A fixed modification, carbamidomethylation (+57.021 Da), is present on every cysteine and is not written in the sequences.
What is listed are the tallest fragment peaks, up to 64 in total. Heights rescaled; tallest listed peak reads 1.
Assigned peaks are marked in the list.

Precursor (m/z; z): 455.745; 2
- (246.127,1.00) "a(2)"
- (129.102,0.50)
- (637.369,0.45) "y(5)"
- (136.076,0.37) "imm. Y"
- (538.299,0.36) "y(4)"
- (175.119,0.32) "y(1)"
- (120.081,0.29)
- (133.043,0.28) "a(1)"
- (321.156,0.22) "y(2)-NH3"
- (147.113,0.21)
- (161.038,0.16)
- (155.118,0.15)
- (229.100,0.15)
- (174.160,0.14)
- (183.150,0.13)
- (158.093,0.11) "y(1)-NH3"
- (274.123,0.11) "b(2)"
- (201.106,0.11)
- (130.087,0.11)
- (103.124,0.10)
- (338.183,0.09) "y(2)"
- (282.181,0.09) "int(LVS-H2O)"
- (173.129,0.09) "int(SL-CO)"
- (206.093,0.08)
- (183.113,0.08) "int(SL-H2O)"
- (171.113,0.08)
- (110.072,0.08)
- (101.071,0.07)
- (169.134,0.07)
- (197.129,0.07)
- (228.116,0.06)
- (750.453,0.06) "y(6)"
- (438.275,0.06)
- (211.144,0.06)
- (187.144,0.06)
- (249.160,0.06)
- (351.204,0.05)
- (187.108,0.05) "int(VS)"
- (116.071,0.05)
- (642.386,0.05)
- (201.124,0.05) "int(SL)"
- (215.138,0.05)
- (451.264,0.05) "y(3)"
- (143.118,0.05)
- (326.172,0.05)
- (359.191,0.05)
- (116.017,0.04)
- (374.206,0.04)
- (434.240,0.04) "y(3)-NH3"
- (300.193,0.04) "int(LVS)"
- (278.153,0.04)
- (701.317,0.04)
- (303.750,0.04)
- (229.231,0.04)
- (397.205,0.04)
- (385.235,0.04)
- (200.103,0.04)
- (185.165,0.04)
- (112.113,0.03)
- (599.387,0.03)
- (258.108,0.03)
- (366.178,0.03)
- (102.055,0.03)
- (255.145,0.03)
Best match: CLVSLYR
Confidence in the match: 0.99
Formula: C40H67N11O11S; Calculated monoisotopic mass: 909.4742 Da; Bond coverage: 6 of 6; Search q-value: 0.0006; Protein: 26S proteasome non-ATPase regulatory subunit 1 (Rpn2, Q9V3P6); Position in protein: 200-206; Neutral mass: 909.475 Da; Order taken from the database: none

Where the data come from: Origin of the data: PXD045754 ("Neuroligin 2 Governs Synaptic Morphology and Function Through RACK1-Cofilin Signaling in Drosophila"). Sample organism: Drosophila melanogaster. Sample details: extract: affinity pull-down. The digest was prepared with trypsin. Mass spectrometer Q Exactive, fragmentation HCD.